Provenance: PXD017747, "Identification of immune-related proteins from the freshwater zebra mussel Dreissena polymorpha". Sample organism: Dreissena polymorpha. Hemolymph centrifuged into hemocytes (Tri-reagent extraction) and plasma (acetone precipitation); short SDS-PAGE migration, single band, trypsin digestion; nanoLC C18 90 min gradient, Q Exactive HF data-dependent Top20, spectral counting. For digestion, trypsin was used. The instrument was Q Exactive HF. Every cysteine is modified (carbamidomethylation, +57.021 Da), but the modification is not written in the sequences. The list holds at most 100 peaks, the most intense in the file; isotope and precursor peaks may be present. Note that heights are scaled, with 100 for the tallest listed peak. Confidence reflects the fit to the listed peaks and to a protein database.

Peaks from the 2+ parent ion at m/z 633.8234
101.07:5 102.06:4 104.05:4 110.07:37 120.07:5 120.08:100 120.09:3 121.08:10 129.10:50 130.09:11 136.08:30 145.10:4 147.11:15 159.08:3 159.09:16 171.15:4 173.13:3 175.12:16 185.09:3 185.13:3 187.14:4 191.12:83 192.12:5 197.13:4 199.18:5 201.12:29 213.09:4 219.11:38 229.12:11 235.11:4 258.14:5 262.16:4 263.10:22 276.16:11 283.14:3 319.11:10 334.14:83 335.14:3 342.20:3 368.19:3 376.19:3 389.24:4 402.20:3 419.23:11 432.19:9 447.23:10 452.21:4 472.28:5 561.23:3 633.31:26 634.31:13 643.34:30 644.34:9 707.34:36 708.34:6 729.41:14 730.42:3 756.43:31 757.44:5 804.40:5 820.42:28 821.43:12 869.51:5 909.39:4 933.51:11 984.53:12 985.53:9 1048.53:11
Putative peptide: AFDILGNM[Oxidation]LEK
Confidence: 99%
Runners-up: -
Molecular formula: C56H91N13O18S | Precursor mass error: -0.3 ppm | Backbone bonds with an ion: 6 of 10
Peak labels: E immonium at 102.06 | M immonium at 104.05 | F immonium at 120.08 | F immonium 13C at 121.08 | y1-18 at 129.10 | y1-17 at 130.09 | y1 at 147.11 | a2 at 191.12 | a2 13C at 192.12 | int DI-28 at 201.12 | b2 at 219.11 | int DI at 229.12 | int FD-28 at 235.11 | y2-18 at 258.14 | int FD at 263.10 | int GNM[Oxidation] at 319.11 | b3 at 334.14 | b3 13C at 335.14 | int FDI at 376.19 | y3 at 389.24 | y7-17(2+) at 402.20 | a4 at 419.23 | int LGNM[Oxidation] at 432.19 | b4 at 447.23 | y6-64 at 643.34 | y6-64 13C at 644.34 | y6 at 707.34 | y6 13C at 708.34 | y7-64 at 756.43 | y7 at 820.42 | y7 13C at 821.43 | y8-64 at 869.51 | y8 at 933.51 | y9-64 at 984.53 | y9-64 13C at 985.53 | y9 at 1048.53